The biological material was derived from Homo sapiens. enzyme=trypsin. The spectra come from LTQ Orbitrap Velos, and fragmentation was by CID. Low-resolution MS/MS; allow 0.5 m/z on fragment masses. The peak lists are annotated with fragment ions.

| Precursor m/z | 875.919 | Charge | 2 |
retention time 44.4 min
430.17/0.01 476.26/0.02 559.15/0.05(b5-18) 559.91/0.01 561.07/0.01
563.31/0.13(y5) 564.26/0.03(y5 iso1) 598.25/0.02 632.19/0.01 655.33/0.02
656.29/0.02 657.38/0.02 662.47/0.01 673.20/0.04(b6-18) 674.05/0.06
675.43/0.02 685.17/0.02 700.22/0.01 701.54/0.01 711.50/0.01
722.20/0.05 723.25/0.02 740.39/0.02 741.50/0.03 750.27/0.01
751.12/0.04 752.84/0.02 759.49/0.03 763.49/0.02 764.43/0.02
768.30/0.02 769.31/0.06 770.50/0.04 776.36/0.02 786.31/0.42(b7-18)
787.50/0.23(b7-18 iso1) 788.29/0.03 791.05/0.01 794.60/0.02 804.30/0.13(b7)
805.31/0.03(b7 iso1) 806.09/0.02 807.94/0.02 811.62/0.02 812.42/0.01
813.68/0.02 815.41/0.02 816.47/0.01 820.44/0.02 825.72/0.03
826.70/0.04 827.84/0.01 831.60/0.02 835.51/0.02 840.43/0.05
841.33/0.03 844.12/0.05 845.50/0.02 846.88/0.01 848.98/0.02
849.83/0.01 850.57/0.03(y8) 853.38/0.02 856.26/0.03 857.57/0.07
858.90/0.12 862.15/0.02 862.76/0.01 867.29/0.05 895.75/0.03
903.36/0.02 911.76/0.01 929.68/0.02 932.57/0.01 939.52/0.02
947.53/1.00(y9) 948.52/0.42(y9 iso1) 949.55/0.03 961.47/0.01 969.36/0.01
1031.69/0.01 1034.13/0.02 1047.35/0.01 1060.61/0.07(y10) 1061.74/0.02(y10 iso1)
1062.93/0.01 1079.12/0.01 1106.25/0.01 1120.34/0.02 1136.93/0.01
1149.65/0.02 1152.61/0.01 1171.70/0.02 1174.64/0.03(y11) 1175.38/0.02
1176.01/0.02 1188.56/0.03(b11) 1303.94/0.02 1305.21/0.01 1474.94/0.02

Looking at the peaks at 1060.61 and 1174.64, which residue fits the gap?
It works out to 114.03, which fits asparagine (N) (residue mass 114.04).

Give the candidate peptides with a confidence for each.
EM(+15.99)GNENIPSTVSTISR (fairly high, 90%)

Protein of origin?
Breast cancer type 1 susceptibility protein (BRCA1, P38398), residues 1013 to 1028.

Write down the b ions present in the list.
b7 and b11.